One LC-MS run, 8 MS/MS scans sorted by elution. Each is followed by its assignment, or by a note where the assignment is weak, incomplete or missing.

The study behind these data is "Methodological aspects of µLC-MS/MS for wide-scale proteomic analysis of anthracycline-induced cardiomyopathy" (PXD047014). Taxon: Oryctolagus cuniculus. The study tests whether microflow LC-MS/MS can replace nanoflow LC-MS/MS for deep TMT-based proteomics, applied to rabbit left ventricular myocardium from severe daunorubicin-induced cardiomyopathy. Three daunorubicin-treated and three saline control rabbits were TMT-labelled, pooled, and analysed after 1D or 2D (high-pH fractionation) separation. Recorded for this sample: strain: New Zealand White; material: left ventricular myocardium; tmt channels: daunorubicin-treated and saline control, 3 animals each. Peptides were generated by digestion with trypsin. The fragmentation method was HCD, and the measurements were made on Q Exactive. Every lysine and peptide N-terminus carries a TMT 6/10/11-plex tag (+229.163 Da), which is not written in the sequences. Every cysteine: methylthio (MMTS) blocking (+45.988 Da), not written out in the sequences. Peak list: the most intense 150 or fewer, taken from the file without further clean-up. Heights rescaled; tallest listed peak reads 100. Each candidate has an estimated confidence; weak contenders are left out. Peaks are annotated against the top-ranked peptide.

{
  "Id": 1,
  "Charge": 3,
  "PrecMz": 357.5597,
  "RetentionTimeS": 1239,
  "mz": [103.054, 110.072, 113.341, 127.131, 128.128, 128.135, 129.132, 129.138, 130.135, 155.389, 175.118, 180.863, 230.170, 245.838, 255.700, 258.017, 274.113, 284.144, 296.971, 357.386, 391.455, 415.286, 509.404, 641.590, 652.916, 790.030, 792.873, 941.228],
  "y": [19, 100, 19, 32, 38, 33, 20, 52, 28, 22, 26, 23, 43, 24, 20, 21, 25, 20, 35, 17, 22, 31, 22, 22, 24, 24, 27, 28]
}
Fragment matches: none made
Best hit: none found

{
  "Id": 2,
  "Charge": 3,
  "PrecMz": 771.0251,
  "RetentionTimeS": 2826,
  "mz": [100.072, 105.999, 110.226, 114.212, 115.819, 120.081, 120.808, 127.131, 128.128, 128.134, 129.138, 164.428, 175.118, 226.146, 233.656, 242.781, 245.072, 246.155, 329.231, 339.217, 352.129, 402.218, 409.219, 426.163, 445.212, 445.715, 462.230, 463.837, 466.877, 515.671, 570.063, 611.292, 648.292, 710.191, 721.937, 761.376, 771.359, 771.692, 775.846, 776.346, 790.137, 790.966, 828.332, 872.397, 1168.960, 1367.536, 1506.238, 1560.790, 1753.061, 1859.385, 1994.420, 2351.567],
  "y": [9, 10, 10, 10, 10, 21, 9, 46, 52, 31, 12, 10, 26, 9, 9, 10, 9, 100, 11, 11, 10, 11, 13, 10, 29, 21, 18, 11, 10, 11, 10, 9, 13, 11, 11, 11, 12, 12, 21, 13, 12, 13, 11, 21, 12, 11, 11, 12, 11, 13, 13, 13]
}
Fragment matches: 175.118 [y1 +R] | 246.155 [y2 +A] | 462.230 [y4 +TD] | 648.292 [y6 +AD] | 761.376 [y7 +L] | 402.218 [b2 +GD] | 445.212 [b6²⁺] | 775.846 [b12²⁺] | 872.397 [b6-NH3] | 120.081 [Imm-F] | 127.131 [reporter] | 128.128 [reporter] | 128.134 [reporter] | 129.138 [reporter] | 445.715 [b6²⁺ 13C] | 776.346 [b12²⁺ 13C]
Best hit: GDRSEDFGVNEDLADTDAR
Reliability: 0.90
PTMs: only the fixed ones | Monoisotopic mass: 2310.0563 Da | Residues whose order the peaks leave open: G1-D2, R3-D6, F7-D12, A14-D15, T16-D17

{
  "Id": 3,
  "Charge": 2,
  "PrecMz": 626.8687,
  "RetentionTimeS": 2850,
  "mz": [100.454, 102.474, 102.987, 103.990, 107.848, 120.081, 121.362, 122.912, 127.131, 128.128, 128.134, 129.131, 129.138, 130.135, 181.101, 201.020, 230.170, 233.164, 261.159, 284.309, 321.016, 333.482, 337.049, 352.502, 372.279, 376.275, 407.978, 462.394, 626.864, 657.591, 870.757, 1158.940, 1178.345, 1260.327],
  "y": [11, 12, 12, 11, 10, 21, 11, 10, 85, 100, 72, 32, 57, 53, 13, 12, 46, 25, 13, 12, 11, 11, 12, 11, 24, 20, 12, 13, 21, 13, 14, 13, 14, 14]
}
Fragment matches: none made
Best hit: none found

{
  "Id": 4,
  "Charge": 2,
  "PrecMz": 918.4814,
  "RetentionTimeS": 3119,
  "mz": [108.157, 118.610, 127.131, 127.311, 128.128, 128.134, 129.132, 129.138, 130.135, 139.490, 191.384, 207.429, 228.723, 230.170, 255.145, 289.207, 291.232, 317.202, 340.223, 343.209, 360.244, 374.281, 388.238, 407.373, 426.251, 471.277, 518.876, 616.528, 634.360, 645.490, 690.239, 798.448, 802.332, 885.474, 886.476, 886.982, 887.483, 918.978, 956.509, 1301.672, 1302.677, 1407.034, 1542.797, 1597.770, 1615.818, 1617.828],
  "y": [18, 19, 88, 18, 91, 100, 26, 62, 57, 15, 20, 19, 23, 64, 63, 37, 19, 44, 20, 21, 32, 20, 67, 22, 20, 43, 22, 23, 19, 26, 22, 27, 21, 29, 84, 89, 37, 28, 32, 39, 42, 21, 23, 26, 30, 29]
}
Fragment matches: 343.209 [y3 +APR] | 798.448 [y8] | 885.474 [y9 +S] | 956.509 [y10 +A] | 1301.672 [y13 +PFT] | 317.202 [b1 +S] | 388.238 [b2 +A] | 255.145 [y2-NH3] | 426.251 [y4-H2O] | 471.277 [b3-CH4SO] | 887.483 [b7-CH4SO] | 289.207 [a1] | 360.244 [a2] | 886.476 [precursor-CH4SO²⁺] | 230.170 [tag ion] | 127.131 [reporter] | 128.128 [reporter] | 128.134 [reporter] | 129.132 [reporter] | 129.138 [reporter] | 130.135 [reporter] | 886.982 [precursor-CH4SO²⁺ 13C] | 1302.677 [y13 13C]
Best hit: SAM[Oxidation]PFTASPASVTAPR
Reliability: 0.90
PTMs: oxidation on M3 | Monoisotopic mass: 1834.9450 Da | Residues whose order the peaks leave open: P4-T6, P9-T13, A14-R16

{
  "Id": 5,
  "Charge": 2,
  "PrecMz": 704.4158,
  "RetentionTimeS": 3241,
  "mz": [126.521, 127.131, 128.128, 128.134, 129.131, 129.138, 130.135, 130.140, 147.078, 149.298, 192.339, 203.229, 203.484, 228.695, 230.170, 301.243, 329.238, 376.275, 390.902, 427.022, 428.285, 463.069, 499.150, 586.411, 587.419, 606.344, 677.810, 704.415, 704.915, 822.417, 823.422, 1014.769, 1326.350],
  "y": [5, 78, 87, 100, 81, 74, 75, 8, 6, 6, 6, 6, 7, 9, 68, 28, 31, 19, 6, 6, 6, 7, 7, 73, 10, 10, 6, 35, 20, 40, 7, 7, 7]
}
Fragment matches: 376.275 [y1 +K] | 586.411 [y3 +PL] | 329.238 [b1 +V] | 606.344 [b3 +YN] | 822.417 [b5 +TD] | 301.243 [a1] | 704.415 [precursor²⁺] | 230.170 [tag ion] | 127.131 [reporter] | 128.128 [reporter] | 128.134 [reporter] | 129.131 [reporter] | 129.138 [reporter] | 130.135 [reporter] | 130.140 [reporter] | 587.419 [y3 13C] | 704.915 [precursor²⁺ 13C] | 823.422 [b5 13C]
Best hit: VYNTDPLK
Reliability: 0.65
Could also be: none of these 0.35

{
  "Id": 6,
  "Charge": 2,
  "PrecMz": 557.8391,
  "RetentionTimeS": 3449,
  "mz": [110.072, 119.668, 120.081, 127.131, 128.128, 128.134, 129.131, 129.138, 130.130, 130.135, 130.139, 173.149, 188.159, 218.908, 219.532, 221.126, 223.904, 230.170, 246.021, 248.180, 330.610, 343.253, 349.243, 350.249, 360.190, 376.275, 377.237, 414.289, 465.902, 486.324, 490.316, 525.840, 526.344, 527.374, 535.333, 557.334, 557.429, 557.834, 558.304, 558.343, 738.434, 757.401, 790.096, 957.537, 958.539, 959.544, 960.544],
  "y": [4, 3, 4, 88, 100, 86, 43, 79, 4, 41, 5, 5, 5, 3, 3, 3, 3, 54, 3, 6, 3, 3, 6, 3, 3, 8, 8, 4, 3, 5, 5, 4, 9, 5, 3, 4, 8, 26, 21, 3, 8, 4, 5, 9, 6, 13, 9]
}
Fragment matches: none made
Best hit: no peptide assigned

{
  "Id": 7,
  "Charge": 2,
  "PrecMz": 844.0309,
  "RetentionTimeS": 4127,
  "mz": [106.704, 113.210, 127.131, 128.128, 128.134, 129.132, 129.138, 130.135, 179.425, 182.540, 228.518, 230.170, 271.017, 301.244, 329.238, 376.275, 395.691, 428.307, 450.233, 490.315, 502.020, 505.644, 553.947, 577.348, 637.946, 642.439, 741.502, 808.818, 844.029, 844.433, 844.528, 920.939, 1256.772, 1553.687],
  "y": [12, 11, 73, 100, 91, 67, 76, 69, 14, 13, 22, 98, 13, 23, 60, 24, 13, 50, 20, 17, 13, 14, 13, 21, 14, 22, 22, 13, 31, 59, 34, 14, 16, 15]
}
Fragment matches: 376.275 [y1 +K] | 490.315 [y2 +N] | 577.348 [y3 +S] | 329.238 [b1 +V] | 428.307 [b2 +V] | 642.439 [b4 +IT] | 741.502 [b5 +V] | 301.244 [a1] | 844.029 [precursor²⁺] | 230.170 [tag ion] | 127.131 [reporter] | 128.128 [reporter] | 128.134 [reporter] | 129.132 [reporter] | 129.138 [reporter] | 130.135 [reporter] | 844.528 [precursor²⁺ 13C]
Best hit: VVITVQQLSNK
Reliability: 0.95
PTMs: only the fixed ones | Monoisotopic mass: 1686.0446 Da | Residues whose order the peaks leave open: I3-T4, Q6-L8

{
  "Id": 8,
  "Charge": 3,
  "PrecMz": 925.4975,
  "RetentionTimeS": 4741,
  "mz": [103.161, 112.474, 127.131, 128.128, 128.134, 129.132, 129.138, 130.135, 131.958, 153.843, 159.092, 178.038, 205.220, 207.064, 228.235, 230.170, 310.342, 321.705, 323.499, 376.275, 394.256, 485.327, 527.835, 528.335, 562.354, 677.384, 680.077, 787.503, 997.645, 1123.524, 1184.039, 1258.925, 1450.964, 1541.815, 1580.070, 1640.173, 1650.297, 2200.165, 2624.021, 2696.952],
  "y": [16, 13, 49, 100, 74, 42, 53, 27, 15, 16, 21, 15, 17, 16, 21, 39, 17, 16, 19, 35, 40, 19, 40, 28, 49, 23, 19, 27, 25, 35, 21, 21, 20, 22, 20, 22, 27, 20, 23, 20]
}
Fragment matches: 376.275 [y1 +K] | 562.354 [y2 +W] | 677.384 [y3 +D] | 1123.524 [y7] | 787.503 [b3 +KAE] | 394.256 [b3²⁺] | 997.645 [b5 +PL] | 527.835 [b6²⁺ +G] | 159.092 [Imm-W] | 230.170 [tag ion] | 127.131 [reporter] | 128.128 [reporter] | 128.134 [reporter] | 129.132 [reporter] | 129.138 [reporter] | 130.135 [reporter] | 528.335 [b6²⁺ 13C]
Best hit: KAEPLGPWSQVEGMEDWK
Reliability: 0.90
PTMs: only the fixed ones | Monoisotopic mass: 2773.4718 Da | Residues whose order the peaks leave open: K1-E3, P4-L5, P7-V11, E12-E15